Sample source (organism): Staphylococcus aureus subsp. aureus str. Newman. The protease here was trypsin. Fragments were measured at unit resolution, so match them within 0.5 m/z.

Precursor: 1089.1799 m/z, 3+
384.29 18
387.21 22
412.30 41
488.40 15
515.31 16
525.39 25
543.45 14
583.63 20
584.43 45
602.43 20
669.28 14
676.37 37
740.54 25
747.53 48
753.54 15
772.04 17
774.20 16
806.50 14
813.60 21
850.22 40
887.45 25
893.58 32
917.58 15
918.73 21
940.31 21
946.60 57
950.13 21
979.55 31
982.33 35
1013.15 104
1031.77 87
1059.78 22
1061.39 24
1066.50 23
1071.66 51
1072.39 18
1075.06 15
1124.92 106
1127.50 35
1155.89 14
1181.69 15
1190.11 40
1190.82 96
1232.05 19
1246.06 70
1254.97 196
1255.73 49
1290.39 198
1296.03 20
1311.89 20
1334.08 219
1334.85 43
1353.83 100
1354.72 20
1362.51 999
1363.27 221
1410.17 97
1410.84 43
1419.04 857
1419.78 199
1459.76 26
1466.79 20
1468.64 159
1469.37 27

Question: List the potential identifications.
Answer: {"TGATVIGSAEMADYLSSYHGVENVHGMNIGGK": 0.99}

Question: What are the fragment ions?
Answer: b5-H2O at 412.30 | b6-H2O at 525.39 | y7 at 676.37 | b9-H2O at 740.54 | y8 at 813.60 | y16²⁺ at 850.22 | b10 at 887.45 | y17²⁺ at 893.58 | y18²⁺ at 950.13 | y29³⁺ at 1013.15 | y19²⁺ at 1031.77 | b12-H2O at 1071.66 | y21²⁺ at 1124.92 | y22²⁺ at 1190.11 | y23²⁺ at 1254.97 | y24²⁺ at 1290.39 | y25²⁺ at 1334.08 | y26²⁺ at 1362.51 | y27²⁺ at 1419.04 | y28²⁺ at 1468.64

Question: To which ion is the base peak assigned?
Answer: For m/z 1362.51, the assignment is y26²⁺: the last 26 residues (GSAEMADYLSSYHGVENVHGMNIGGK), charge 2+.

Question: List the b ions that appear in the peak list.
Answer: b10.

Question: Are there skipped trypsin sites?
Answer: No, none.

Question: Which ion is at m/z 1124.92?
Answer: Assignment for m/z 1124.92: y21²⁺, i.e. the last 21 residues (ADYLSSYHGVENVHGMNIGGK), charge 2+.